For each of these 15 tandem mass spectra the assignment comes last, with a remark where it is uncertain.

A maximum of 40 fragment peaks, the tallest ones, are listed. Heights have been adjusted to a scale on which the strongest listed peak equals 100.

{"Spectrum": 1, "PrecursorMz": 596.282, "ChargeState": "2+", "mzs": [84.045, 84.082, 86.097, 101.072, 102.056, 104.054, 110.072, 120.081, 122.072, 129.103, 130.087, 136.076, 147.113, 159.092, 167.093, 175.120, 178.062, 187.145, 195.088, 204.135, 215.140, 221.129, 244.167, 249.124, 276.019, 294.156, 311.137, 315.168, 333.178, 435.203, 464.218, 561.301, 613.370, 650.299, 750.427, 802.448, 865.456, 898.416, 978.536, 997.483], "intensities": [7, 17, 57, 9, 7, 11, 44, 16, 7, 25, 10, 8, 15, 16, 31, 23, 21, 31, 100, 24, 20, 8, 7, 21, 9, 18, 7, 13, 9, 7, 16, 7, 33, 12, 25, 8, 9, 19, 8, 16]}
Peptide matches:
* GHVTFWMEGK: 0.99
Elemental formula: C55H78N14O14S; Bond coverage: 7 of 9; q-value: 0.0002; Observed mass: 1190.549 Da; Residues whose order the peaks leave open: G1-H2, T4-F5
Interpreted peaks: y1 = 147.113, y2 = 204.135, y3 = 333.178, y4 = 464.218, y5 = 650.299, y7 = 898.416, y8 = 997.483, b2 = 195.088, b3 = 294.156, y1-H2O = 129.103, y1-NH3 = 130.087, y3-H2O = 315.168, a2 = 167.093, int(TF-CO) = 221.129, int(TF) = 249.124, int(TFW) = 435.203, imm E-H2O = 84.045, imm K-NH3 = 84.082, imm E = 102.056, imm M = 104.054, imm H = 110.072, imm F = 120.081, imm W = 159.092

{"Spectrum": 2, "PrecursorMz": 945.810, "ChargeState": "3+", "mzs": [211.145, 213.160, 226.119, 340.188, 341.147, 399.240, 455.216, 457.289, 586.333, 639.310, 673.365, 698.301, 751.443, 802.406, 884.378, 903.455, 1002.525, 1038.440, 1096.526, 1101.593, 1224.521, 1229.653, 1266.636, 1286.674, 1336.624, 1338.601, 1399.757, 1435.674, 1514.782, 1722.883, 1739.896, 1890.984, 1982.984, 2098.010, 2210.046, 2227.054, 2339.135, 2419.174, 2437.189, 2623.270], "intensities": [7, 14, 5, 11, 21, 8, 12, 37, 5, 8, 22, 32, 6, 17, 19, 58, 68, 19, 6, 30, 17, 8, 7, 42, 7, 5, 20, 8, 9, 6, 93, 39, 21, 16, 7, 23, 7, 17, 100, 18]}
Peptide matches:
* VLWPIEDGGEPQDLGQVVTESEPGKR: 0.99
Elemental formula: C124H195N33O43; Bond coverage: 17 of 25; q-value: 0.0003; Observed mass: 2834.408 Da; Residues whose order the peaks leave open: V1-L2, P4-I5, G8-E10, P11-Q12, P23-R26
Interpreted peaks: y4 = 457.289, y5 = 586.333, y6 = 673.365, y7 = 802.406, y8 = 903.455, y9 = 1002.525, y10 = 1101.593, y11 = 1229.653, y12 = 1286.674, y13 = 1399.757, y14 = 1514.782, y16 = 1739.896, y19 = 1982.984, y20 = 2098.010, y21 = 2227.054, y23 = 2437.189, y24 = 2623.270, b2 = 213.160, b3 = 399.240, b10 = 1096.526, y16-NH3 = 1722.883, y23-H2O = 2419.174, int(PI) = 211.145, int(PQ) = 226.119, int(PIE) = 340.188, int(PQD) = 341.147, int(PIED) = 455.216, int(PQDLGQ) = 639.310

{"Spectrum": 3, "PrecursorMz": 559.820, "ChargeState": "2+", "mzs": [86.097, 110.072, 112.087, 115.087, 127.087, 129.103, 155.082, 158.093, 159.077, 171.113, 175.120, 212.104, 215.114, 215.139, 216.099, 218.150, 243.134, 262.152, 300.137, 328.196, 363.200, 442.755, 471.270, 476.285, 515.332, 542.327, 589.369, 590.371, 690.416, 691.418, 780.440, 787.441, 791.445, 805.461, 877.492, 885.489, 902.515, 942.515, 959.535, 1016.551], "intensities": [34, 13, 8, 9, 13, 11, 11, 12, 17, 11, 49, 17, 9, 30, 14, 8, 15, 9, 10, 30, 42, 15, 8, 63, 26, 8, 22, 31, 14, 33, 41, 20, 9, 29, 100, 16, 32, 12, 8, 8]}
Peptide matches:
* LGAPPGPSGPLR: 0.90
Elemental formula: C50H83N15O14; Bond coverage: 4 of 11; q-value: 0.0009; Observed mass: 1117.625 Da; Residues whose order the peaks leave open: L1-G2, P5-L11
Interpreted peaks: y1 = 175.120, y8 = 780.440, y9 = 877.492, b2 = 171.113, y1-NH3 = 158.093, imm L/I = 86.097, imm R-NH3 = 112.087

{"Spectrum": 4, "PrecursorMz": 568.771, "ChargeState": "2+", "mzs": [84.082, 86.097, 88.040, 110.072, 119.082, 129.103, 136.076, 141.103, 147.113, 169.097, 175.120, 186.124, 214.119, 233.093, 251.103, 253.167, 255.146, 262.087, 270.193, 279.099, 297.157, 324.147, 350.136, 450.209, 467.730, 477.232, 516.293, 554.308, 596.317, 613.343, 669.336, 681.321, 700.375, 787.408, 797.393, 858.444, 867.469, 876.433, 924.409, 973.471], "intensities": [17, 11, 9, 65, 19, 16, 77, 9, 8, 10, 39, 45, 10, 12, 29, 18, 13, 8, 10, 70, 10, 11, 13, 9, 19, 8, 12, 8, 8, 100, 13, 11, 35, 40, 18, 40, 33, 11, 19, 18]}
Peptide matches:
* YDASSPGGVQR: 0.99
Elemental formula: C47H73N15O18; Bond coverage: 7 of 10; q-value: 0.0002; Observed mass: 1135.527 Da; Residues whose order the peaks leave open: G7-Q10
Interpreted peaks: y1 = 175.120, y5 = 516.293, y6 = 613.343, y7 = 700.375, y8 = 787.408, y9 = 858.444, y10 = 973.471, b2 = 279.099, b3 = 350.136, y6-NH3 = 596.317, a2 = 251.103, int(GGV) = 214.119, imm D = 88.040, imm Y = 136.076

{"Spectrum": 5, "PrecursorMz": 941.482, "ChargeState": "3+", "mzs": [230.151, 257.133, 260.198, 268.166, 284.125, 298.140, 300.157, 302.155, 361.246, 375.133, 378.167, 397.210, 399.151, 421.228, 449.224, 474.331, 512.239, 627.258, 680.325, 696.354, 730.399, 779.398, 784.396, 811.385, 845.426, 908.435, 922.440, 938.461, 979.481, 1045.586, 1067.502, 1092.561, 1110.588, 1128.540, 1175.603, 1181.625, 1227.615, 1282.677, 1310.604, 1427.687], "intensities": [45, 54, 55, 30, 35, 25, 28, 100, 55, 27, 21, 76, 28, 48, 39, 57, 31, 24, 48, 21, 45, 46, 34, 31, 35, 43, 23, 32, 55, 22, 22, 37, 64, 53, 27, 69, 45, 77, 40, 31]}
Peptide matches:
* VAMFPAIDPADVEALTAC(cam)VDYVITKL: 0.99
Elemental formula: C128H204N28O39S2; Bond coverage: 13 of 25; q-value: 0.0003; Observed mass: 2821.424 Da; Residues whose order the peaks leave open: V1-M3, P5-I7, P9-D11, E13-A14, C18-V22, K25-L26
Interpreted peaks: y2 = 260.198, y3 = 361.246, y4 = 474.331, y9 = 1110.588, y10 = 1181.625, y11 = 1282.677, b3 = 302.155, b4 = 449.224, b7 = 730.399, b8 = 845.426, b11 = 1128.540, b12 = 1227.615, b14 = 1427.687, a4 = 421.228, int(TK) = 230.151, int(DPA) = 284.125, int(AID) = 300.157, int(C(cam)VD) = 375.133, int(VDY) = 378.167, int(PAID) = 397.210, int(DPAD) = 399.151, int(PADVE) = 512.239

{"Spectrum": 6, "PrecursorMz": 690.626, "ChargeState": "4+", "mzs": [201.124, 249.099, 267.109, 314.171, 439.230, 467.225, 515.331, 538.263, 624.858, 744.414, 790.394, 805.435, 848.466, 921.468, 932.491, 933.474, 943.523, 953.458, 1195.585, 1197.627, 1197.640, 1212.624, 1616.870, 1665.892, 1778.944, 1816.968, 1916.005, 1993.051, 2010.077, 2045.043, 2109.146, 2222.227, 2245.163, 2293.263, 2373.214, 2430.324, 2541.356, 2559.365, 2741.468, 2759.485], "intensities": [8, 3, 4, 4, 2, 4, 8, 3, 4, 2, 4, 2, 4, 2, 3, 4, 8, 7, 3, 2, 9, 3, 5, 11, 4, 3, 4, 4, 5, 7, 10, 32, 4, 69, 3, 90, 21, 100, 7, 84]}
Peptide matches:
* SIEHALVTSRPTVRPGDAEIDQLVR: 0.90
Elemental formula: C118H199N37O39; Bond coverage: 11 of 24; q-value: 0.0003; Observed mass: 2758.475 Da; Residues whose order the peaks leave open: S1-I2, T8-R10, P11-R14, P15-D17, A18-D21, L23-R25
Interpreted peaks: y4 = 515.331, y8 = 943.523, y11 = 1212.624, y15 = 1665.892, y18 = 2010.077, y19 = 2109.146, y20 = 2222.227, y21 = 2293.263, y22 = 2430.324, y23 = 2559.365, b2 = 201.124, b4 = 467.225, b5 = 538.263, b17 = 1816.968, b21 = 2245.163, b22 = 2373.214, y18-NH3 = 1993.051, y23-H2O = 2541.356, a4 = 439.230, precursor = 2759.485, int(EH-H2O) = 249.099, int(EH) = 267.109, int(AEI) = 314.171

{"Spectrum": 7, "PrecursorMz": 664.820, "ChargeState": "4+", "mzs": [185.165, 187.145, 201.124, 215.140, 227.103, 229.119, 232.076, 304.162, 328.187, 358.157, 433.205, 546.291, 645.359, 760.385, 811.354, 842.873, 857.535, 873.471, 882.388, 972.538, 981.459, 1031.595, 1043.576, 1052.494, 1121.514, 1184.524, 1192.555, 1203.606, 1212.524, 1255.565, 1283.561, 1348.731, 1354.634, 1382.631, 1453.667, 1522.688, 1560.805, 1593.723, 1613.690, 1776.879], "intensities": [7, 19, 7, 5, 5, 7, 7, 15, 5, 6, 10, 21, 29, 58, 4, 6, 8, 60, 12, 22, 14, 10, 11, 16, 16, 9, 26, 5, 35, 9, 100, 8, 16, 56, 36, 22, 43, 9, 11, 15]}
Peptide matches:
* YGHTTGGHAVAC(cam)AVAC(cam)AVLDVIEER: 0.99
Elemental formula: C112H178N34O37S2; Bond coverage: 16 of 24; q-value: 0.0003; Observed mass: 2655.251 Da; Residues whose order the peaks leave open: Y1-H8, E24-R25
Interpreted peaks: y2 = 304.162, y3 = 433.205, y4 = 546.291, y5 = 645.359, y6 = 760.385, y7 = 873.471, y8 = 972.538, y9 = 1043.576, y10 = 1203.606, b8 = 811.354, b9 = 882.388, b10 = 981.459, b11 = 1052.494, b12 = 1212.524, b13 = 1283.561, b14 = 1382.631, b15 = 1453.667, b16 = 1613.690, b17 2+ = 842.873, a12 = 1184.524, a13 = 1255.565, a14 = 1354.634, int(LD-CO) = 201.124, int(LD) = 229.119, int(AC(cam)) = 232.076, int(VLD) = 328.187

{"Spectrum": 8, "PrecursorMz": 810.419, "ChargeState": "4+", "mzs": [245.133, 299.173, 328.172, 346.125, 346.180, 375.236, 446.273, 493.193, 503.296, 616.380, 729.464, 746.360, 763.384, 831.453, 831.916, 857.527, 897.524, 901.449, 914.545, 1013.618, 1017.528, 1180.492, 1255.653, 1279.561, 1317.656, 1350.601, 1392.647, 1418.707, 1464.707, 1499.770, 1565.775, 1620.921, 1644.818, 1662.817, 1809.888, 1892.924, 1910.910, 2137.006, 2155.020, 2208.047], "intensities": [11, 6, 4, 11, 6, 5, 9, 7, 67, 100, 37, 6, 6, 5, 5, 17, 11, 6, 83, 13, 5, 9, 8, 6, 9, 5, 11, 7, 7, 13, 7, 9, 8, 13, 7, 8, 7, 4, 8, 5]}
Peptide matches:
* LMTFGNVLVTSHQAYFTEDAVGQIIGATVR: 0.99
Elemental formula: C145H228N38O44S; Bond coverage: 15 of 29; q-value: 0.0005; Observed mass: 3237.647 Da; Residues whose order the peaks leave open: L1-M2, F4-V7, L8-A14, T17-D19, T28-R30
Interpreted peaks: y3 = 375.236, y4 = 446.273, y5 = 503.296, y6 = 616.380, y7 = 729.464, y8 = 857.527, y9 = 914.545, y10 = 1013.618, b2 = 245.133, b3 = 346.180, b7 = 763.384, b14 = 1499.770, b15 2+ = 831.916, b16 = 1809.888, b19 = 2155.020, y9-NH3 = 897.524, b3-H2O = 328.172, b7-NH3 = 746.360, b15-H2O = 1644.818, b17-H2O = 1892.924, b19-H2O = 2137.006, b20-H2O = 2208.047, int(GQI) = 299.173, int(TED) = 346.125, int(FTED) = 493.193

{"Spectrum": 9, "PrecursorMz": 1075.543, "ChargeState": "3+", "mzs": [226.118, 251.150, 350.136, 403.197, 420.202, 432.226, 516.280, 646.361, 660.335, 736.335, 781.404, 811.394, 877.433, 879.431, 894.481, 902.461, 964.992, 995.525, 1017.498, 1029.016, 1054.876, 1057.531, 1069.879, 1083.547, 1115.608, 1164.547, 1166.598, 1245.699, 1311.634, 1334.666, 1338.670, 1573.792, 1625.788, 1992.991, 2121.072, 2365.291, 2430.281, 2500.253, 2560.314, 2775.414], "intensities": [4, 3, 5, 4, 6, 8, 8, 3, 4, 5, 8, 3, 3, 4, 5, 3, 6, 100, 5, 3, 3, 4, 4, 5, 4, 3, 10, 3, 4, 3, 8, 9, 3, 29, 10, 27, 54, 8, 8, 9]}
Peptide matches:
* EYGVSQMPIVKPGAGHPDVM(ox)AAEVVGSVVER: 0.60
Observed mass: 3223.607 Da
Interpreted peaks: y6 = 646.361, y11 = 1115.608, y15 = 1573.792, y20 = 1992.991, y21 = 2121.072, y24 = 2430.281, b3 = 350.136, precursor-NH3 3+ = 1069.879, int(PGA) = 226.118, int(PGAGH) = 420.202

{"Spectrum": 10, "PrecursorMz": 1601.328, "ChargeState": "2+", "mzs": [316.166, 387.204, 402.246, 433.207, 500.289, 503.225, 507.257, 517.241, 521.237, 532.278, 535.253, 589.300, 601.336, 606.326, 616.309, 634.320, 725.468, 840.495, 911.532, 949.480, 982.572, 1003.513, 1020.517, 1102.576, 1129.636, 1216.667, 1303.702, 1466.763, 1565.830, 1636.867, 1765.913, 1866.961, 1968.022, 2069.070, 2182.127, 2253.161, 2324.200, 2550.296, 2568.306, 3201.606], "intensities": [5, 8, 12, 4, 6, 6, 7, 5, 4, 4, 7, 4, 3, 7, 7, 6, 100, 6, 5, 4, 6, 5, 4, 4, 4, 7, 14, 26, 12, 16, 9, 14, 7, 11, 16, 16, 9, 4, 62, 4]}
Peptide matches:
* GLSGGYVPFAALTTTEAVYSSFAADPLIGGLR: 0.99
Elemental formula: C147H225N35O45; Bond coverage: 20 of 31; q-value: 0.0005; Observed mass: 3200.641 Da; Residues whose order the peaks leave open: G1-Y6, P8-F9, P26-I28, G29-R32
Interpreted peaks: y4 = 402.246, y7 = 725.468, y8 = 840.495, y9 = 911.532, y10 = 982.572, y11 = 1129.636, y12 = 1216.667, y13 = 1303.702, y14 = 1466.763, y15 = 1565.830, y16 = 1636.867, y17 = 1765.913, y18 = 1866.961, y19 = 1968.022, y20 = 2069.070, y21 = 2182.127, y22 = 2253.161, y23 = 2324.200, b6 = 535.253, b7 = 634.320, b10 = 949.480, b11 = 1020.517, b6-H2O = 517.241, b7-H2O = 616.309, a6 = 507.257, a7 = 606.326, int(PFA) = 316.166, int(PFAA) = 387.204, int(PFAAL) = 500.289, int(PFAALT) = 601.336

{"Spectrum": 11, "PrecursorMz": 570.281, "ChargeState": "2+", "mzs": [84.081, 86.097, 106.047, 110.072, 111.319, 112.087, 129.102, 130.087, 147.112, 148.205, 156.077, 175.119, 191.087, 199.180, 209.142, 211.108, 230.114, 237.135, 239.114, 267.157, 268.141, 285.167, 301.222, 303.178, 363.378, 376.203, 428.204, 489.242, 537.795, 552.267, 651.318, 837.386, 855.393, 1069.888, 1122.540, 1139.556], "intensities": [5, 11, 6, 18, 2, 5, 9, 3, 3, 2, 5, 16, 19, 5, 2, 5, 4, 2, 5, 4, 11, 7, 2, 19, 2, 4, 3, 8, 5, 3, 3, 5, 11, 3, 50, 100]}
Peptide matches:
* QRPGPDADGAR: 0.90
Elemental formula: C45H74N18O17; Bond coverage: 4 of 10; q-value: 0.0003; Observed mass: 1138.547 Da; Residues whose order the peaks leave open: Q1-R2, P3-D6, A7-D8, G9-A10
Interpreted peaks: y1 = 175.119, y3 = 303.178, y5 = 489.242, y9 = 855.393, y9 2+ = 428.204, b2 = 285.167, b6 = 651.318, b8 = 837.386, b2-H2O = 267.157, b2-NH3 = 268.141, precursor = 1139.556, imm R-NH3 = 112.087

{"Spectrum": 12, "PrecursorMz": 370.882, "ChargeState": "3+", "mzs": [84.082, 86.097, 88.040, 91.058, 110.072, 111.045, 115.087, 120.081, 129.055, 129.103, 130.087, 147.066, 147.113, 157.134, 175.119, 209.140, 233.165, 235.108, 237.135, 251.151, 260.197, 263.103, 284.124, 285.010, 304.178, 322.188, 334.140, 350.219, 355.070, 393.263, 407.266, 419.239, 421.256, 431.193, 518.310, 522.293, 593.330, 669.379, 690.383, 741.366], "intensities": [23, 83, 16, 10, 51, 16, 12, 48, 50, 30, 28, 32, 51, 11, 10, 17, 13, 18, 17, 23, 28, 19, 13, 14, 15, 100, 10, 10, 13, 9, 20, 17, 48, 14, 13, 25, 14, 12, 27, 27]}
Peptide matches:
* ALHVPADFIK: 0.99
Elemental formula: C53H83N13O13; Bond coverage: 7 of 9; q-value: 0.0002; Observed mass: 1109.624 Da; Residues whose order the peaks leave open: A1-H3
Interpreted peaks: y1 = 147.113, y2 = 260.197, y3 = 407.266, y4 = 522.293, y5 = 593.330, y6 = 690.383, b3 = 322.188, b4 = 421.256, b5 = 518.310, y1-H2O = 129.103, y1-NH3 = 130.087, b3-H2O = 304.178, a2 = 157.134, a4 = 393.263, int(HV-CO) = 209.140, int(DF-CO) = 235.108, int(HV) = 237.135, int(LH) = 251.151, int(DF) = 263.103, int(PAD) = 284.124, int(ADF) = 334.140, int(LHV) = 350.219, int(PADF) = 431.193, imm K-NH3 = 84.082, imm L/I = 86.097, imm D = 88.040, imm H = 110.072, imm F = 120.081

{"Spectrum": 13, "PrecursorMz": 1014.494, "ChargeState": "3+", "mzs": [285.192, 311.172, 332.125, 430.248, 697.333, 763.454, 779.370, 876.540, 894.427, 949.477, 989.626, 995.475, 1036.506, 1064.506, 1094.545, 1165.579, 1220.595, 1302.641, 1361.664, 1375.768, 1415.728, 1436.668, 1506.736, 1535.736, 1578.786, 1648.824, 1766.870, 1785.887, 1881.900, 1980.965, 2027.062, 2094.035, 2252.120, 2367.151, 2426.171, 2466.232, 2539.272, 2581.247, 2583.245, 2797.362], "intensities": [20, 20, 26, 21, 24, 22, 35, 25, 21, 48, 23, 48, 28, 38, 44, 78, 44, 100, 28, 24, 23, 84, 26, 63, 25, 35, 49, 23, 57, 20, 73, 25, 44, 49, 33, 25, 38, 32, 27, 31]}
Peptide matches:
* FPGGVASPEDLWHLVSEGVDAVSGFPTDR: 0.90
Elemental formula: C137H201N35O44; Bond coverage: 10 of 28; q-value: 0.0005; Observed mass: 3040.460 Da; Residues whose order the peaks leave open: F1-P2, G3-S7, P8-W12, S16-E17, G18-V19, A21-V22, S23-R29
Interpreted peaks: y7 = 779.370, y9 = 949.477, y10 = 1064.506, y12 = 1220.595, y14 = 1436.668, y15 = 1535.736, y16 = 1648.824, y17 = 1785.887, y22 = 2426.171, y27 = 2797.362, b13 2+ = 697.333, b14 = 1506.736, y26-H2O 2+ = 1361.664, int(PGGV) = 311.172

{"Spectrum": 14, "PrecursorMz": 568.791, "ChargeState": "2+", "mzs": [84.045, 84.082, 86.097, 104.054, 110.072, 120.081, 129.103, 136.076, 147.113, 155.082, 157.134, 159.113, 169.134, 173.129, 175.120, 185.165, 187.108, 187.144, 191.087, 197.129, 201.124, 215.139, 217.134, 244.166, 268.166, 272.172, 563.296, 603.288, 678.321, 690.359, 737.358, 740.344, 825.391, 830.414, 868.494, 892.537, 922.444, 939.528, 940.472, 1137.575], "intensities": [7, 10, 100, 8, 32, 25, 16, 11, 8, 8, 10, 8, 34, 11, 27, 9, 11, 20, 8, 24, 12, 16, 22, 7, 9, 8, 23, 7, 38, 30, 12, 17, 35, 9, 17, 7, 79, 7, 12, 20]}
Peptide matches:
* LTPFDQYPR: 0.99
Elemental formula: C53H77N13O15; Bond coverage: 6 of 8; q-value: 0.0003; Observed mass: 1135.567 Da; Residues whose order the peaks leave open: L1-T2, Q6-Y7
Interpreted peaks: y1 = 175.120, y2 = 272.172, y4 = 563.296, y5 = 678.321, y6 = 825.391, y7 = 922.444, b2 = 215.139, b2-H2O = 197.129, a2 = 187.144, imm Q-NH3 = 84.045, imm L/I = 86.097, imm F = 120.081, imm Y = 136.076

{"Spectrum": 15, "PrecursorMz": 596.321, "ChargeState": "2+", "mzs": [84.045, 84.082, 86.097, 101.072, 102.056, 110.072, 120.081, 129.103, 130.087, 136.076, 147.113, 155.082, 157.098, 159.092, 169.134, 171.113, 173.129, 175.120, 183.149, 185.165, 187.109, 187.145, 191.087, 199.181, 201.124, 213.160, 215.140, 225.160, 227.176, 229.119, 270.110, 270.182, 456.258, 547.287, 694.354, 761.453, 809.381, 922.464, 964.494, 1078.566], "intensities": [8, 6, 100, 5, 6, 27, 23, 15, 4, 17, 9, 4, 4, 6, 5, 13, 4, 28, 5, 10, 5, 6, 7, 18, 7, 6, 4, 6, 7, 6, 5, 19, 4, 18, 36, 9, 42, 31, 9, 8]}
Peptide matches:
* LGVLDFGTVDR: 0.99
Elemental formula: C53H86N14O17; Bond coverage: 7 of 10; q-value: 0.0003; Observed mass: 1190.627 Da; Residues whose order the peaks leave open: G7-D10
Interpreted peaks: y1 = 175.120, y5 = 547.287, y6 = 694.354, y7 = 809.381, y8 = 922.464, y10 = 1078.566, b2 = 171.113, b3 = 270.182, int(GV-CO) = 129.103, int(GV) = 157.098, int(TV-CO) = 173.129, int(VL-CO) = 185.165, int(TV) = 201.124, int(VL) = 213.160, int(LD) = 229.119, imm L/I = 86.097, imm F = 120.081

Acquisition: The sample comes from Streptomyces rimosus subsp. rimosus. Digestion was done with trypsin. MS used: Q Exactive HF. Multiply charged fragments may be listed at their singly charged m/z, since the data were charge-deconvoluted.